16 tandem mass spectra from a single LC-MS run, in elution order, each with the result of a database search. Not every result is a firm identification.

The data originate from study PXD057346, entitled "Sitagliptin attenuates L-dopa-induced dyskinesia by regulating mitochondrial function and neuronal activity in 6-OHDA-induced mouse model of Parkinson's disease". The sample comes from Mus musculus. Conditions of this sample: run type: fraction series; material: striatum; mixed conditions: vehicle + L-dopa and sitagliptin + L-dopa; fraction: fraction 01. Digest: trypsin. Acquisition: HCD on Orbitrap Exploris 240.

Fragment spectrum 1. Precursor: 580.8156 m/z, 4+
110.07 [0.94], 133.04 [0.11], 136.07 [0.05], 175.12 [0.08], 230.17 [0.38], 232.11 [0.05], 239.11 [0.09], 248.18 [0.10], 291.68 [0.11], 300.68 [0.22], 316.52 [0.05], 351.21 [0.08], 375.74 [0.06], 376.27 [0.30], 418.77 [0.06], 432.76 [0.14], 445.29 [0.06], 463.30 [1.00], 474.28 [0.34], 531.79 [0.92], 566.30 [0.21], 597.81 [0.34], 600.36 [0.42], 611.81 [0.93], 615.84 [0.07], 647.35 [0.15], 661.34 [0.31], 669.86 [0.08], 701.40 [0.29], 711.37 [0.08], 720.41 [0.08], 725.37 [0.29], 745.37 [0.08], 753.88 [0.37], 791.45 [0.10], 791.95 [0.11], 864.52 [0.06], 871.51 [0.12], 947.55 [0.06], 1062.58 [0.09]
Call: [+229.1629]-K[+229.1629]YNT[-18.0106]DC[+57.0215]VQGLTHSK[+229.1629]
Assignment confidence: 90%
Other candidates: n/a
Share of listed intensity explained: 83%
Assignments: 110.07 -> imm(H); 133.04 -> imm(C(cam)); 136.07 -> imm(Y); 230.17 -> intact tag; 239.11 -> internal-TH; 291.68 -> y3-H2O^2+; 300.68 -> y3^2+; 351.21 -> y4^2+; 375.74 -> b2^2+; 376.27 -> y1; 432.76 -> b3^2+; 445.29 -> y2-H2O; 463.30 -> y2; 474.28 -> b4^2+; 531.79 -> b5^2+; 600.36 -> y3; 611.81 -> b6^2+; 661.34 -> b7^2+; 701.40 -> y4; 725.37 -> b8^2+; 745.37 -> b9-NH3^2+; 753.88 -> b9^2+; 864.52 -> b3; 871.51 -> y6; 947.55 -> b4; 1062.58 -> b5

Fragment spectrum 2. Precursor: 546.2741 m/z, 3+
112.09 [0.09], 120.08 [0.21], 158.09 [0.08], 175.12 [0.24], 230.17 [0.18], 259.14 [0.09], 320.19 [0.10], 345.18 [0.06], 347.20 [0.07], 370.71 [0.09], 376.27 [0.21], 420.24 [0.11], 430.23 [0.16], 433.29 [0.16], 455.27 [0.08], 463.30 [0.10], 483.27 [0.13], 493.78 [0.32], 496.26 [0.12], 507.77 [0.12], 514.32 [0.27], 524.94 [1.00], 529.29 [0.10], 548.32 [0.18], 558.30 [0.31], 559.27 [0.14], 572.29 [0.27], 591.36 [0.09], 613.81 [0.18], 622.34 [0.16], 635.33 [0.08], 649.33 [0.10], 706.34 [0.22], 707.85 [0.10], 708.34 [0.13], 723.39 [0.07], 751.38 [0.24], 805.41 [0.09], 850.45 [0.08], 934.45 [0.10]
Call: [+229.1629]-D[-18.0106]GVREVFEM[+15.9949]ATR
Assignment confidence: 85%
Other candidates: n/a
Share of listed intensity explained: 58%
Assignments: 112.09 -> imm(R-NH3); 120.08 -> imm(F); 158.09 -> y1-NH3; 175.12 -> y1; 230.17 -> intact tag; 259.14 -> y2-NH3; 320.19 -> b4^2+; 347.20 -> y3; 430.23 -> y4-CH4SO; 455.27 -> a3; 483.27 -> b3; 507.77 -> b7^2+; 524.94 -> prec-CH4SO^3+; 559.27 -> y5-CH4SO; 572.29 -> b8^2+; 622.34 -> b4-NH3; 706.34 -> y6-CH4SO; 751.38 -> b5-NH3; 805.41 -> y7-CH4SO; 850.45 -> b6-NH3; 934.45 -> y8-CH4SO

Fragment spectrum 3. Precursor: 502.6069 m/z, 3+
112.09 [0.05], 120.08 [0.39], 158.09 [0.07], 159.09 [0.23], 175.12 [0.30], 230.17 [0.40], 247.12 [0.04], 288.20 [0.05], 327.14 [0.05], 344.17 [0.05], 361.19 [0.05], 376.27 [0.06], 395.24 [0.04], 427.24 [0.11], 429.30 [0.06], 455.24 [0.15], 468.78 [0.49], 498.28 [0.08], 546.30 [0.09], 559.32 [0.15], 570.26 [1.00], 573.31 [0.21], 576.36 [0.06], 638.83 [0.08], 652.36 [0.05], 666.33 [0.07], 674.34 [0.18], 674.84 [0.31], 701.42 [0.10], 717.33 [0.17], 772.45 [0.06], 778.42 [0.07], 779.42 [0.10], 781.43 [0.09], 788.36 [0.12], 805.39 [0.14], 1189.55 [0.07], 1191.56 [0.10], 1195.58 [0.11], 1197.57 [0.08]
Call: [+229.1629]-D[-18.0106]GADFAK[+229.1629]WR
Assignment confidence: 85%
Other candidates: n/a
Share of listed intensity explained: 68%
Assignments: 112.09 -> imm(R-NH3); 120.08 -> imm(F); 158.09 -> y1-NH3; 159.09 -> imm(W); 175.12 -> y1; 230.17 -> intact tag; 344.17 -> y2-NH3; 361.19 -> y2; 395.24 -> y4^2+; 427.24 -> a3; 429.30 -> internal-AK[+229.1629]; 455.24 -> b3; 468.78 -> y5^2+; 570.26 -> b4; 573.31 -> b7^2+; 576.36 -> internal-FAK[+229.1629]; 701.42 -> y3-NH3; 717.33 -> b5; 772.45 -> y4-NH3; 788.36 -> b6

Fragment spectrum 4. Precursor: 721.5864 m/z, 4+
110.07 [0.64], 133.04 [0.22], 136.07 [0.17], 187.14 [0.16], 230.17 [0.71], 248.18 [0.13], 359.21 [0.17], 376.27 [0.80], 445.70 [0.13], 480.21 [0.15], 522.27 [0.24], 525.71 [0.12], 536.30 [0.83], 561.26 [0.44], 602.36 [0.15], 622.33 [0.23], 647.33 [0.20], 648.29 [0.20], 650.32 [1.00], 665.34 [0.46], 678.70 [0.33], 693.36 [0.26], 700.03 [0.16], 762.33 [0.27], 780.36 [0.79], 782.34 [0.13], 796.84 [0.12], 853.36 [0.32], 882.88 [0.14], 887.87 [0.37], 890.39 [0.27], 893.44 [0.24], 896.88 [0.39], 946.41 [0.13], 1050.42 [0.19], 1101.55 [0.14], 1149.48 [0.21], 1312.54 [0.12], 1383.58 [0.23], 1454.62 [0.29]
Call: [+229.1629]-ESN[+0.9840]SNQC[+57.0215]VYAAHNSVVIDEC[+57.0215]K[+229.1629]
Assignment confidence: 98%
Other candidates: n/a
Share of listed intensity explained: 71%
Assignments: 110.07 -> imm(H); 133.04 -> imm(C(cam)); 136.07 -> imm(Y); 230.17 -> intact tag; 359.21 -> b1; 376.27 -> y1; 536.30 -> y2; 561.26 -> b3; 647.33 -> y3-H2O; 648.29 -> b4; 665.34 -> y3; 762.33 -> b5; 780.36 -> y4; 853.36 -> b13^2+; 887.87 -> b14-H2O^2+; 890.39 -> b6; 893.44 -> y5; 896.88 -> b14^2+; 946.41 -> b15^2+; 1050.42 -> b7; 1149.48 -> b8; 1312.54 -> b9; 1383.58 -> b10; 1454.62 -> b11

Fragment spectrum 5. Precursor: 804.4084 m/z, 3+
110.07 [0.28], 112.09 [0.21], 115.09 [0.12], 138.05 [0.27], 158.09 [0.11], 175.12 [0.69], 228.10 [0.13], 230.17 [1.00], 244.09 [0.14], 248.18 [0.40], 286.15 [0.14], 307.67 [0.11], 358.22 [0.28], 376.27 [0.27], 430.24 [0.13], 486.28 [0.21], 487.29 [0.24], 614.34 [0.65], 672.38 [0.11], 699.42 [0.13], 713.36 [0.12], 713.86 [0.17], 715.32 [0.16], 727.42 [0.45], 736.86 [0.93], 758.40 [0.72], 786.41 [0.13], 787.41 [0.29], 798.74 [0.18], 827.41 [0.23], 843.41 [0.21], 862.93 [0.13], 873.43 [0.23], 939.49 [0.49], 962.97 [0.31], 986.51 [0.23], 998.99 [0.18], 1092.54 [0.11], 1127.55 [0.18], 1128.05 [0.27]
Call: [+229.1629]-QQQLPDGTGRDLN[+0.9840]AAEALQR
Assignment confidence: 99%
Other candidates: n/a
Share of listed intensity explained: 69%
Assignments: 112.09 -> imm(R-NH3); 158.09 -> y1-NH3; 175.12 -> y1; 230.17 -> intact tag; 286.15 -> y2-NH3; 358.22 -> b1; 486.28 -> b2; 487.29 -> y4; 614.34 -> b3; 699.42 -> a4; 713.36 -> b11^2+; 713.86 -> b11^2+ iso1; 727.42 -> b4; 736.86 -> y14^2+; 758.40 -> y7; 798.74 -> prec-NH3^3+; 827.41 -> b13^2+; 862.93 -> b14^2+; 873.43 -> y8; 939.49 -> b6; 962.97 -> b16^2+; 986.51 -> y9

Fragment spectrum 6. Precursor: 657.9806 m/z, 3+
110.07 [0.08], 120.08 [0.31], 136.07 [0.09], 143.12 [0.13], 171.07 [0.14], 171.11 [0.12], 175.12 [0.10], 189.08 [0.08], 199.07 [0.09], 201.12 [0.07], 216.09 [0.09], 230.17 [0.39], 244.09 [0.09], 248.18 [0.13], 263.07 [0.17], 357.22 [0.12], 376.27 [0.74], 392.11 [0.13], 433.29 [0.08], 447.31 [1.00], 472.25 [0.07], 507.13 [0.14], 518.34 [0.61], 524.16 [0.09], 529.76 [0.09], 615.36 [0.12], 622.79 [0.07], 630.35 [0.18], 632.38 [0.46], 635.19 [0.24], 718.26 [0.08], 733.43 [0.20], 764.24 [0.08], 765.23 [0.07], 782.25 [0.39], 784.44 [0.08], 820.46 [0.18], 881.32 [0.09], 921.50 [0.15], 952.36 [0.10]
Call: M[+15.9949]DENEFVAVTSTNAAK[+229.1629]
Assignment confidence: 99%
Other candidates: n/a
Share of listed intensity explained: 83%
Assignments: 120.08 -> imm(F); 143.12 -> internal-VA-CO; 171.07 -> internal-TS-H2O; 171.11 -> internal-VA; 189.08 -> internal-TS; 199.07 -> b2-CH4SO; 201.12 -> internal-VT; 216.09 -> internal-TN; 230.17 -> intact tag; 244.09 -> internal-EN; 263.07 -> b2; 376.27 -> y1; 392.11 -> b3; 447.31 -> y2; 518.34 -> y3; 615.36 -> y4-NH3; 632.38 -> y4; 635.19 -> b5; 718.26 -> b6-CH4SO; 733.43 -> y5; 764.24 -> b6-H2O; 765.23 -> b6-NH3; 782.25 -> b6; 820.46 -> y6; 881.32 -> b7; 921.50 -> y7; 952.36 -> b8

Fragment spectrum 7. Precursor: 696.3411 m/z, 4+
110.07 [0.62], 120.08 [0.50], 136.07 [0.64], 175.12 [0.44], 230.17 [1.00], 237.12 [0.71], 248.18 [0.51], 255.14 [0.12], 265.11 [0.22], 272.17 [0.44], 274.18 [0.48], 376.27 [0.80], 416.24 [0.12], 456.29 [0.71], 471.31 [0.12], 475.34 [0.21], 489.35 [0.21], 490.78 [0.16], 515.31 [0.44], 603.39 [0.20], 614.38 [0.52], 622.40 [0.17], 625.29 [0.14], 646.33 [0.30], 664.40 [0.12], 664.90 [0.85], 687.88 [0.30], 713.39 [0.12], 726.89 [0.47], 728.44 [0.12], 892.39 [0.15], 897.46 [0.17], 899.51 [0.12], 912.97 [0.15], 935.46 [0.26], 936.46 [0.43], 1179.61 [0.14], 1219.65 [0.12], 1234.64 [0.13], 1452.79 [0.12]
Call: [+229.1629]-WVVIGDENYGEGS[-18.0106]SREHAALEPR
Assignment confidence: 15%
Other candidates: [+229.1629]-WVVIGDENYGEGSS[-18.0106]REHAALEPR (15%)
Localization is not certain.
Assignments (best match): 110.07 -> imm(H); 136.07 -> imm(Y); 175.12 -> y1; 230.17 -> intact tag; 255.14 -> y2-NH3; 272.17 -> y2; 416.24 -> b1; 515.31 -> b2; 614.38 -> b3; 646.33 -> y12^2+; 899.51 -> b6

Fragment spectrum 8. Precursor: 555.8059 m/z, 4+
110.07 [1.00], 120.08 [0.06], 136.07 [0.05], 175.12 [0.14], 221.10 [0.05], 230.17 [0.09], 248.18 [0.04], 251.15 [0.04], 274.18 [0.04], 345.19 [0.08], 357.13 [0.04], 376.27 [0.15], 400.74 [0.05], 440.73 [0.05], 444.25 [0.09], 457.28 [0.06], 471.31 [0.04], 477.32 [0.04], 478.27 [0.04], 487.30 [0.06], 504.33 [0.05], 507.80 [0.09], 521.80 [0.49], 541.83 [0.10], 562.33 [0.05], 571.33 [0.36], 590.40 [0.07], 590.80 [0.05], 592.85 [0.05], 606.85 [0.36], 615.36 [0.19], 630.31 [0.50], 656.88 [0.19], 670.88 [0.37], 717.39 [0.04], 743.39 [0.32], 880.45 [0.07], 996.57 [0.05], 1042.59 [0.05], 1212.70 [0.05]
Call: [+229.1629]-DSRLVLEVAQHLGES[-18.0106]TVR
Assignment confidence: 45%
Other candidates: [+229.1629]-DSRLVLEVAQHLGEST[-18.0106]VR (40%)
Localization is not certain.
Assignments (best match): 110.07 -> imm(H); 175.12 -> y1; 230.17 -> intact tag; 251.15 -> internal-HL; 274.18 -> y2; 345.19 -> b1; 357.13 -> internal-GES[-18.0106]T; 400.74 -> b5^2+; 440.73 -> y8^2+; 444.25 -> y4; 457.28 -> b6^2+; 521.80 -> b7^2+; 562.33 -> b8-H2O^2+; 571.33 -> b8^2+; 606.85 -> b9^2+; 630.31 -> y6; 670.88 -> b10^2+; 743.39 -> y7; 880.45 -> y8; 1042.59 -> b7; 1212.70 -> b9

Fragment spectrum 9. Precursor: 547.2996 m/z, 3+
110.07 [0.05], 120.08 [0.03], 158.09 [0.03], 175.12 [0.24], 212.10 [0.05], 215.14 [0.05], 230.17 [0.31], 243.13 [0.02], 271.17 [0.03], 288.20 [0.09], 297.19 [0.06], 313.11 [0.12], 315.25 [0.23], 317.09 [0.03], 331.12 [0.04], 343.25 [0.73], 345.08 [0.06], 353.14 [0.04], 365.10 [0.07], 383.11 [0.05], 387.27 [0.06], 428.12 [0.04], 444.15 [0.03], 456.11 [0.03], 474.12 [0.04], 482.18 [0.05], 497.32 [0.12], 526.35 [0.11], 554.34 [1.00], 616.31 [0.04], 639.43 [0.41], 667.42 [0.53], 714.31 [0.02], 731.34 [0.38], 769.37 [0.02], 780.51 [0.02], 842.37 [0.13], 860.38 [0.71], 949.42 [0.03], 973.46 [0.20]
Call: [+229.1629]-IPGGIIEDS[-18.0106]C[+57.0215]VLR
Assignment confidence: 80%
Other candidates: [+229.1629]-IPGGIIED[-18.0106]SC[+57.0215]VLR (5%)
Localization is not certain.
Assignments (best match): 158.09 -> y1-NH3; 175.12 -> y1; 212.10 -> internal-PGG; 215.14 -> internal-IE-CO; 230.17 -> intact tag; 243.13 -> internal-IE; 271.17 -> y2-NH3; 288.20 -> y2; 315.25 -> a1; 343.25 -> b1; 345.08 -> internal-DS[-18.0106]C[+57.0215]; 387.27 -> y3; 444.15 -> internal-DS[-18.0106]C[+57.0215]V; 474.12 -> internal-EDS[-18.0106]C[+57.0215]; 497.32 -> b3; 526.35 -> a4; 554.34 -> b4; 616.31 -> y5; 639.43 -> a5; 667.42 -> b5; 714.31 -> y6-NH3; 731.34 -> y6; 780.51 -> b6; 842.37 -> y7-H2O; 860.38 -> y7; 973.46 -> y8

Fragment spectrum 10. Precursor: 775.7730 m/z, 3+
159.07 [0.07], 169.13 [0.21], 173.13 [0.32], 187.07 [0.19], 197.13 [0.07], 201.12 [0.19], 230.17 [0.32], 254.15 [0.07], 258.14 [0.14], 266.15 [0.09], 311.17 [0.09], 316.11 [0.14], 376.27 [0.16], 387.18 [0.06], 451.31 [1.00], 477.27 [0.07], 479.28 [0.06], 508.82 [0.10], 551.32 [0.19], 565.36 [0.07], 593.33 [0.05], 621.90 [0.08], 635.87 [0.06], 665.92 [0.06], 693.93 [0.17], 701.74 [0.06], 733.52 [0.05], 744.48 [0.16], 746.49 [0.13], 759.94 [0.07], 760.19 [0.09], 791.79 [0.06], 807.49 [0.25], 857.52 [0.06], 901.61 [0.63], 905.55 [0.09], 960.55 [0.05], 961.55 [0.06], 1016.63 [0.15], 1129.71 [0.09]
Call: SLGEEPVGGLGSLLDPAK[+229.1629]K[+229.1629]
Assignment confidence: 99%
Other candidates: n/a
Share of listed intensity explained: 78%
Assignments: 159.07 -> internal-GE-CO; 169.13 -> internal-PV-CO; 173.13 -> a2; 187.07 -> internal-GE; 197.13 -> internal-PV; 201.12 -> b2; 230.17 -> intact tag; 254.15 -> internal-PVG; 258.14 -> b3; 311.17 -> internal-PVGG; 316.11 -> internal-GEE; 376.27 -> y1; 387.18 -> b4; 451.31 -> y4^2+; 508.82 -> y5^2+; 565.36 -> y6^2+; 621.90 -> y7^2+; 693.93 -> y9^2+; 733.52 -> y2; 807.49 -> y12^2+; 901.61 -> y4; 905.55 -> y14^2+; 1016.63 -> y5; 1129.71 -> y6

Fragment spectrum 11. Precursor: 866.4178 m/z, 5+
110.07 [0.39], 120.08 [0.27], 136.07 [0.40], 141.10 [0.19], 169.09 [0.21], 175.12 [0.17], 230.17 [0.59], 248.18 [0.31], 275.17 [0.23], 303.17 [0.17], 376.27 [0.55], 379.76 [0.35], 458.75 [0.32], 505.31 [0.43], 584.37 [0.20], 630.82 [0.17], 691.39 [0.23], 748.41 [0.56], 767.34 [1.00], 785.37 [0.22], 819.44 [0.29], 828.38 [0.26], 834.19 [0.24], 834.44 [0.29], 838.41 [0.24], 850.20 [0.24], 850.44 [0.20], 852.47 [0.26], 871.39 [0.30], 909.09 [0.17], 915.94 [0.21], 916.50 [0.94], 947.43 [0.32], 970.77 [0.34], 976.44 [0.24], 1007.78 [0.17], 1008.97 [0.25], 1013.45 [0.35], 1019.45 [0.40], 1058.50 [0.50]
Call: [+229.1629]-QQK[+229.1629]PLEEC[+57.0215]EDDEGVHTEELDSELELPAGWEK[+229.1629] with an M+1 precursor
Assignment confidence: 90%
Other candidates: n/a
Share of listed intensity explained: 56%
Assignments: 110.07 -> imm(H); 141.10 -> internal-PA-CO; 169.09 -> internal-PA; 230.17 -> intact tag; 376.27 -> y1; 458.75 -> y6^2+; 505.31 -> y2; 691.39 -> y3; 748.41 -> y4; 785.37 -> b16^3+; 819.44 -> y5; 871.39 -> b18^3+; 909.09 -> b19^3+; 915.94 -> b11^2+; 916.50 -> y6; 947.43 -> b20^3+; 976.44 -> b21^3+; 1008.97 -> b13^2+; 1019.45 -> b22^3+; 1058.50 -> b14^2+

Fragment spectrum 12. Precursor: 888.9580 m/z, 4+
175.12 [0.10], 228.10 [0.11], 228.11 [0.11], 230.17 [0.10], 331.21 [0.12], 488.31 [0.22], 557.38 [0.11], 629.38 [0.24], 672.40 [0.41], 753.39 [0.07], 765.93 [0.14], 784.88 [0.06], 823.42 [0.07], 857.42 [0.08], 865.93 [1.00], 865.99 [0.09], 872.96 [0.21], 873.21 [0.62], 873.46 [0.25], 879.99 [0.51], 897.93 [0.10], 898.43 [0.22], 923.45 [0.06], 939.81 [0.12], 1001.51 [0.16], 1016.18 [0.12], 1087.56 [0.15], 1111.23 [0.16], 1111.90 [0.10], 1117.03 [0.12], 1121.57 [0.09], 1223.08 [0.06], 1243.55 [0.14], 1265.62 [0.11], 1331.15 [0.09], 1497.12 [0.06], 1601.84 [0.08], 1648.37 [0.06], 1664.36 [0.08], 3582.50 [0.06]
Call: [+229.1629]-TILN[+0.9840]K[+229.1629]IDSGELDPERM[+15.9949]GSGIQYGDISLR
Assignment confidence: 90%
Other candidates: n/a
Share of listed intensity explained: 66%
Assignments: 175.12 -> y1; 230.17 -> intact tag; 331.21 -> b1; 488.31 -> y4; 557.38 -> b3; 629.38 -> b7^2+; 672.40 -> b4; 765.93 -> b10^2+; 784.88 -> y14^2+; 823.42 -> y7; 865.93 -> y16-CH4SO^2+; 872.96 -> prec-CH4SO^4+; 873.21 -> prec-CH4SO^4+ iso1; 873.46 -> prec-CH4SO^4+ iso2; 879.99 -> b12^2+; 897.93 -> y16^2+; 1121.57 -> y10; 1265.62 -> y12

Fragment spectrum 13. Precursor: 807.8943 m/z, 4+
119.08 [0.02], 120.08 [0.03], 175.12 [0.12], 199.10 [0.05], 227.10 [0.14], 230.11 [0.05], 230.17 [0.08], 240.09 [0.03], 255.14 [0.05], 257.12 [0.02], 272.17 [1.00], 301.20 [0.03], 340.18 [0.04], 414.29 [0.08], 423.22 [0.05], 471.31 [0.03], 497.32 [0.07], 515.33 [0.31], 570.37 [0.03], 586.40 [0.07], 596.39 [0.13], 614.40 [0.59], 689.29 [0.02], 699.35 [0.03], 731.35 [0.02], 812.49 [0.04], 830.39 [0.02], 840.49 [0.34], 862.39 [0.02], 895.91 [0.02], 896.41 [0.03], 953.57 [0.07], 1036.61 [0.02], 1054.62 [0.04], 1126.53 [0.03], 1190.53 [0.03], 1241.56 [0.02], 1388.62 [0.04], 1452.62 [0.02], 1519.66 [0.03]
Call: [+229.1629]-ALTVPELTQQMFDSK[+229.1629]NM[+15.9949]MAAC[+57.0215]DPR
Assignment confidence: 70%
Other candidates: [+229.1629]-ALTVPELTQQMFDAK[+229.1629]NMM[+31.9898]AAC[+57.0215]DPR (10%); [+229.1629]-ALTVPELTQQMFDAK[+229.1629]NM[+31.9898]MAAC[+57.0215]DPR (5%); [+229.1629]-ALTVPELTQQM[+31.9898]FDAK[+229.1629]NMMAAC[+57.0215]DPR (5%)
Assignments (best match): 120.08 -> imm(F); 175.12 -> y1; 199.10 -> internal-PE-CO; 227.10 -> internal-PE; 230.11 -> internal-TQ; 230.17 -> intact tag; 255.14 -> y2-NH3; 257.12 -> internal-QQ; 272.17 -> y2; 301.20 -> b1; 340.18 -> internal-PEL; 414.29 -> b2; 497.32 -> b3-H2O; 515.33 -> b3; 586.40 -> a4; 596.39 -> b4-H2O; 614.40 -> b4; 689.29 -> y6; 812.49 -> a6; 840.49 -> b6; 953.57 -> b7; 1036.61 -> b8-H2O; 1054.62 -> b8

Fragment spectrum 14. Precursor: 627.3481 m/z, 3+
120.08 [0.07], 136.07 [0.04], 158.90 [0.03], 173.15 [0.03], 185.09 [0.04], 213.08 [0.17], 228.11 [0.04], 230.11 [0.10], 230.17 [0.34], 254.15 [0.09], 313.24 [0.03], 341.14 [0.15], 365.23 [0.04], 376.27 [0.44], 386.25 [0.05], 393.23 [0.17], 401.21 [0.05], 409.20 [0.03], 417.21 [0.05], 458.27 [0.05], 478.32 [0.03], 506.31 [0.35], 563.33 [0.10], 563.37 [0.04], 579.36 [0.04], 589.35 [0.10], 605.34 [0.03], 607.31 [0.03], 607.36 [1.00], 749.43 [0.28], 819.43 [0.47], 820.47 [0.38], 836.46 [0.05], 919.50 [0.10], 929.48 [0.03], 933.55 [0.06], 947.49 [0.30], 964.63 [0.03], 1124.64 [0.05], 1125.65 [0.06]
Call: [+229.1629]-YITPDQLAD[-18.0106]LYK[+229.1629]
Assignment confidence: 85%
Other candidates: n/a
Share of listed intensity explained: 83%
Assignments: 136.07 -> imm(Y); 185.09 -> internal-PD-CO; 213.08 -> internal-PD; 230.17 -> intact tag; 341.14 -> internal-PDQ; 365.23 -> a1; 376.27 -> y1; 393.23 -> b1; 458.27 -> y6-H2O^2+; 478.32 -> a2; 506.31 -> b2; 579.36 -> a3; 589.35 -> b3-H2O; 607.36 -> b3; 749.43 -> y4; 819.43 -> b5; 820.47 -> y5; 919.50 -> a6; 929.48 -> b6-H2O; 933.55 -> y6; 947.49 -> b6

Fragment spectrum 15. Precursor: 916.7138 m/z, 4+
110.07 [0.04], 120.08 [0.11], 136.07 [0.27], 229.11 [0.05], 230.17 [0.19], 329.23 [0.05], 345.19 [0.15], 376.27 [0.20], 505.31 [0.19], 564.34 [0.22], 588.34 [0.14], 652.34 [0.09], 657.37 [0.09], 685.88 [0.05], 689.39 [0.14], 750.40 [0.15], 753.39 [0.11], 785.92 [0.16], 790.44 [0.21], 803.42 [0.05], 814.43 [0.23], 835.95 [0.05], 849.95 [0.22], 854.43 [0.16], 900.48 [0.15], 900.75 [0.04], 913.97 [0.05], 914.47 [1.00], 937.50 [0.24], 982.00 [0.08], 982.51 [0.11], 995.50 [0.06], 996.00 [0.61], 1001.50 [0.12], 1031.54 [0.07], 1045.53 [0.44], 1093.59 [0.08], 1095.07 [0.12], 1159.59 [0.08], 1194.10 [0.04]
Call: [+229.1629]-DPTNIK[+229.1629]WGEAGAEYVVESTGVFTTM[+15.9949]EK[+229.1629] with an M+1 precursor
Assignment confidence: 99%
Other candidates: n/a
Share of listed intensity explained: 89%
Assignments: 120.08 -> imm(F); 136.07 -> imm(Y); 229.11 -> internal-VE; 230.17 -> intact tag; 345.19 -> b1; 376.27 -> y1; 505.31 -> y2; 564.34 -> b6^2+; 588.34 -> y3-CH4SO; 652.34 -> y3; 657.37 -> b7^2+; 685.88 -> b8^2+; 689.39 -> y4-CH4SO; 750.40 -> b9^2+; 753.39 -> y4; 785.92 -> b10^2+; 790.44 -> y5-CH4SO; 814.43 -> b11^2+; 849.95 -> b12^2+; 854.43 -> y5; 914.47 -> b13^2+; 937.50 -> y6-CH4SO; 996.00 -> b14^2+; 1001.50 -> y6; 1045.53 -> b15^2+; 1093.59 -> y8-CH4SO; 1095.07 -> b16^2+; 1159.59 -> b17^2+; 1194.10 -> b18-H2O^2+

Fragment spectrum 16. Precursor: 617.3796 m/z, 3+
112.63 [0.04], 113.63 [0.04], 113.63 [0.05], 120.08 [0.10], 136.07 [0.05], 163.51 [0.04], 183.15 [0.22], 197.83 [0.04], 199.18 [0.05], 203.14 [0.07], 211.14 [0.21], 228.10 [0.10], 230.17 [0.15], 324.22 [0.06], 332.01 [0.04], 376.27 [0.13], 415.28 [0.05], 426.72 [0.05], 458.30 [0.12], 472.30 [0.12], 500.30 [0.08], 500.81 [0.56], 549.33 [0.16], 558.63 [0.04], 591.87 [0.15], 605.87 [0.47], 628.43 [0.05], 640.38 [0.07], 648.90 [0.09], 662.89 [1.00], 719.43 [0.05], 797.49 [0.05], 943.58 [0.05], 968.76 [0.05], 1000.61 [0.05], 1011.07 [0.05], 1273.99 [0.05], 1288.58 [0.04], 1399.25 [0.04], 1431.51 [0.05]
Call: [+229.1629]-K[+229.1629]EGGLGPLNIPLLA
Assignment confidence: 90%
Other candidates: n/a
Share of listed intensity explained: 65%; Cleavage: one end was not made by the enzyme
Assignments: 183.15 -> internal-PL-CO; 203.14 -> y2; 211.14 -> internal-PL; 230.17 -> intact tag; 324.22 -> internal-IPL; 472.30 -> b5^2+; 500.81 -> b6^2+; 549.33 -> b7^2+; 605.87 -> b8^2+; 662.89 -> b9^2+; 719.43 -> b10^2+; 943.58 -> b5; 1000.61 -> b6